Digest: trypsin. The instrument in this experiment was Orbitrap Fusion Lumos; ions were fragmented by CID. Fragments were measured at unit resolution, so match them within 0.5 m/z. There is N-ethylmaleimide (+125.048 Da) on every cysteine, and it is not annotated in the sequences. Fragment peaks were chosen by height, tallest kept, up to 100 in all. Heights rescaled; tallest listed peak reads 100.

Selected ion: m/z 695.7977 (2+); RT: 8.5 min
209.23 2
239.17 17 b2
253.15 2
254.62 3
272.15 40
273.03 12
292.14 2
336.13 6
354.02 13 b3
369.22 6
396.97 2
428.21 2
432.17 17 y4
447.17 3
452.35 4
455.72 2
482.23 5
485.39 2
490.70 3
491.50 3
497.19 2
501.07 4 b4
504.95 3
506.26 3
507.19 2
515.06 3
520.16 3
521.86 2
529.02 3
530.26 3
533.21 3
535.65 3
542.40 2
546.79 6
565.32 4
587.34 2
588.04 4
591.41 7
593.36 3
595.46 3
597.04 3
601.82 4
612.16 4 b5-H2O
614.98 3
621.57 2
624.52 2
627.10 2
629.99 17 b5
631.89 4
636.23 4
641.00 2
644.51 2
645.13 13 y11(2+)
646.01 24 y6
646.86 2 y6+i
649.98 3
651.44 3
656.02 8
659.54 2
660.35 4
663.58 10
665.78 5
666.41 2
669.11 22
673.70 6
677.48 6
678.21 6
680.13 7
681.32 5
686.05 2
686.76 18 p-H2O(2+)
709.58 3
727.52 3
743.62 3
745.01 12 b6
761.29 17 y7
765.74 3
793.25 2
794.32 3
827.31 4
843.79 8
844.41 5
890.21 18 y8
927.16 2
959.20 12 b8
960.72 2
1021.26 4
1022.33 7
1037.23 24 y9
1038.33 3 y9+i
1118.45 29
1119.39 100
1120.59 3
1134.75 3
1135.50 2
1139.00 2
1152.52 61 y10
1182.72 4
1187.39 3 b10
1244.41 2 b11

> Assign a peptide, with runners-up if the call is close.
THDFEDVDNNGK (0.99)

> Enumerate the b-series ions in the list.
b2, b3, b4, b5, b6, b8, b10 and b11.